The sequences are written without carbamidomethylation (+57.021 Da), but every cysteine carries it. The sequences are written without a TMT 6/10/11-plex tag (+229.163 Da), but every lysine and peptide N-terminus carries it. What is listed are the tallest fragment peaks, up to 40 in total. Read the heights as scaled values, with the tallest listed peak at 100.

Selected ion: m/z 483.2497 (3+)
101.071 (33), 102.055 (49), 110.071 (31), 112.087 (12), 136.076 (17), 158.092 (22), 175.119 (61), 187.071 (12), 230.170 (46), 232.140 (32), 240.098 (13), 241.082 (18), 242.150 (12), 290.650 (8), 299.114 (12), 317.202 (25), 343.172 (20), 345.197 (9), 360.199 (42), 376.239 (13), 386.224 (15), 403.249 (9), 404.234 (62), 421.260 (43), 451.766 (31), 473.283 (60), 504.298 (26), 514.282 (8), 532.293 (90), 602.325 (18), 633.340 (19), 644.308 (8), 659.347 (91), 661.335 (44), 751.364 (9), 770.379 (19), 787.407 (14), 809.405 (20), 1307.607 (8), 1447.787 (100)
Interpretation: SSQEQGELQGR
How sure: 0.99
Modifications: only the fixed ones; Precursor error: +0.5 ppm; Share of listed intensity explained: 72%; Backbone bonds with an ion: 10 of 10; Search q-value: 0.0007; Source protein: Huntingtin-interacting protein 1-related protein (HIP1R, O75146); Protein positions: 591-601
What each peak is: y6+ at 659.347; b3+ at 532.293; b2+ at 404.234; y1+ at 175.119; y4+ at 473.283; immonium E at 102.055; cleaved tag at 230.170; b4+ at 661.335; y3+ at 360.199; immonium Q at 101.071; y2+ at 232.140; a3+ at 504.298; b1+ at 317.202; y1-NH3+ at 158.092; y3-NH3+ at 343.172; a4+ at 633.340; y7-NH3+ at 770.379; y5+ at 602.325; b2-H2O+ at 386.224; y7+ at 787.407; a2+ at 376.239; internal-LQ at 242.150; immonium R-NH3 at 112.087; internal-GE at 187.071; b3-H2O+ at 514.282; b4-NH3+ at 644.308

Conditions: Source species: Homo sapiens. Recorded for this sample: material: esophageal biopsy; multiplexed: Barrett's esophagus, paired adjacent normal and non-Barrett's control biopsies. Digestion enzyme: trypsin. The spectra were recorded on Q Exactive HF-X. Note that fragments of known charge are reported as if singly charged.